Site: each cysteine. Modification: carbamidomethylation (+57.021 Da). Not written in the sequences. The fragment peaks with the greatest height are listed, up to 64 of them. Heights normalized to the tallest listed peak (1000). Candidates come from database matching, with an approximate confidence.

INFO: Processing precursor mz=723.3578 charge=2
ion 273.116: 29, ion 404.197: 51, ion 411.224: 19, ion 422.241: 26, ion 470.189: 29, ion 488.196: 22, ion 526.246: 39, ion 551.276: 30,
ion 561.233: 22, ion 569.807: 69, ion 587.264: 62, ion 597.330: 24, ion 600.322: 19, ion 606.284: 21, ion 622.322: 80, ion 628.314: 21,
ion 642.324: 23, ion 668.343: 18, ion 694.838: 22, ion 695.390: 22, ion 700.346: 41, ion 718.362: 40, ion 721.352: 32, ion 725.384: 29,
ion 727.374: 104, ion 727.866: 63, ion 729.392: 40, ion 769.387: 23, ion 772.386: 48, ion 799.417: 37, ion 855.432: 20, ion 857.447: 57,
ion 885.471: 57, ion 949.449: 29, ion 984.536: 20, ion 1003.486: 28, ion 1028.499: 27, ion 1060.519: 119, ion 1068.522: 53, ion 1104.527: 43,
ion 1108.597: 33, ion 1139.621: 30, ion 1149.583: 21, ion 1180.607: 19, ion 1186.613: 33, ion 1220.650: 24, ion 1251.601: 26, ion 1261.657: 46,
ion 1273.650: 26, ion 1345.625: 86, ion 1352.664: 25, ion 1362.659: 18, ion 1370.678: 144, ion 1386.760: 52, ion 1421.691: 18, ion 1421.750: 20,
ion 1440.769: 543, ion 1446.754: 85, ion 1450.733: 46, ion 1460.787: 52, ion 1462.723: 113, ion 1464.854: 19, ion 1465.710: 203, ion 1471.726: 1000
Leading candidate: GQSLGYAFAEFQK
Certainty: good
Formula: C67H96N16O20
Precursor error: +1.6 ppm
Explained intensity: 12%
Cleavages seen: 9 of 12
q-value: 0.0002
Protein match: RNA-binding protein 28 (Rbm28, Q8CGC6)
Position in protein: 527-539
Labelled peaks:
b3	273.116
y3	422.241
y4	551.276
b6	606.284
y5	622.322
y12^2	694.838
y6	769.387
y8	1003.486
y9	1060.519
y12-H2O	1370.678

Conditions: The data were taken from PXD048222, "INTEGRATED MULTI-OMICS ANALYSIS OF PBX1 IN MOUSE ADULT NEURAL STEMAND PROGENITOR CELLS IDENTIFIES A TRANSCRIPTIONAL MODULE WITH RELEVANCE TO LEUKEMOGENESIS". organism=Mus musculus. Proteolytic enzyme: trypsin. The spectra were recorded on timsTOF Pro 2. Peaks come from MaxQuant's processed lists, in which most multiply charged fragments are given as 1+.